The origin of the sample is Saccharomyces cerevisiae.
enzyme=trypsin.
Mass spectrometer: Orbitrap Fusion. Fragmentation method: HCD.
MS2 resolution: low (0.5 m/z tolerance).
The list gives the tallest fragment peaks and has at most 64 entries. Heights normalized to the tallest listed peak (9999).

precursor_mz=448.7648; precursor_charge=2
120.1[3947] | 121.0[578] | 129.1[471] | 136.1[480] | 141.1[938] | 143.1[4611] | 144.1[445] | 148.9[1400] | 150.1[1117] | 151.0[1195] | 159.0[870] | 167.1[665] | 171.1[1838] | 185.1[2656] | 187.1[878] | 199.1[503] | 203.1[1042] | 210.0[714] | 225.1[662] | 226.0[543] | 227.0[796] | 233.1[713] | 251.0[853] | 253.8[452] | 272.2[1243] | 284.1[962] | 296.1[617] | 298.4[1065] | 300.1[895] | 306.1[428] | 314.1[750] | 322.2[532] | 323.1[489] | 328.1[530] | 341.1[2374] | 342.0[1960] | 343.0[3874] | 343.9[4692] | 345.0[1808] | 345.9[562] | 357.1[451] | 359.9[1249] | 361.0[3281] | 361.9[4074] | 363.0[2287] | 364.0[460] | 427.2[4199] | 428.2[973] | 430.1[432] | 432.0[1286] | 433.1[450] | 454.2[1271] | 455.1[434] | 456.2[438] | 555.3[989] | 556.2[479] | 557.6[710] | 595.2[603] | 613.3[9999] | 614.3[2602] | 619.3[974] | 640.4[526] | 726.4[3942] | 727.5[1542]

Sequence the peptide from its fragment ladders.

At charge 2+, a precursor m/z of 448.7648 gives a neutral mass of 895.515 Da.

The y ladder begins at 19.018 (water plus a proton) and is read from the C-terminus:
y? 185.1: +166.1 = an unassigned stretch
y? 314.1: +129.0 = E
y? 427.2: +113.1 = L/I
y? 613.3: +186.1 = W
y? 726.4: +113.1 = L/I
The gap from the last y ion to the whole peptide (MH+) is 170.1, which corresponds to a gap that may be A + V, or G + L/I (this step gives no order)

b ladder, starting at 1.007 for a proton, read from the N-terminus:
b2 171.1: +170.1 = a gap that may be A + V, or G + L/I (this step gives no order)
b3 284.1: +113.0 = L/I

Sequence with mass gaps: (170.1 Da)LWLE(166.1 Da). Any L could be I.

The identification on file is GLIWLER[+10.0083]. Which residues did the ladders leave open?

- GL: calculated 170.106, observed 170.1
- R[+10.0083]: calculated 166.109, observed 166.1
The peptide's calculated mass is 895.516 Da.

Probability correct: 0.99
Peaks accounted for: 613.3 = y4, 143.1 = a2, 427.2 = y3, 726.4 = y5, 185.1 = y1, 614.3 = y4 M+1, 171.1 = b2, 727.5 = y5 M+1, 555.3 = a5, 428.2 = y3 M+1, 284.1 = b3, 159.0 = imm(W), 314.1 = y2, 167.1 = y1-H2O, 296.1 = y2-H2O, 595.2 = y4-H2O